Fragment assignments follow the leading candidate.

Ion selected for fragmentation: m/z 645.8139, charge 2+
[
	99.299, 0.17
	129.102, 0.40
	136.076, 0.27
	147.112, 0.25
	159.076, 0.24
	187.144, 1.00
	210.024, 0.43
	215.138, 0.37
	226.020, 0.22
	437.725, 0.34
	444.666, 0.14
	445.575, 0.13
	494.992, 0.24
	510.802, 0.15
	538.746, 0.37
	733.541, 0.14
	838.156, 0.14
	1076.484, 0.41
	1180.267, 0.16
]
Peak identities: y1 +K at 147.112, y8 at 1076.484, y8++ at 538.746, b2 +TI at 215.138, y1-H2O at 129.102, a2 at 187.144, immonium Y at 136.076
Peptide: TIWGDHDRYK 60%

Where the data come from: The sample was obtained from Flavobacterium johnsoniae. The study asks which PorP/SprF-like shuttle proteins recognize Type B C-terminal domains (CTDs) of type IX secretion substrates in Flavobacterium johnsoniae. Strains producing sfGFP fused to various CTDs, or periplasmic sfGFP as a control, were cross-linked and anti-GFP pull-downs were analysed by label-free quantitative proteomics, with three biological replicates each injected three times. Recorded for this sample: strain: CJ1827 (streptomycin-resistant derivative of ATCC 17061); material: cell lysate; medium: Casitone Yeast Extract (CYE); extract: anti-GFP co-immunoprecipitation after DSSO cross-linking. The proteins underwent trypsin digestion. MS used: Q Exactive Plus. The software merged each recognised isotope cluster into one peak at charge 1.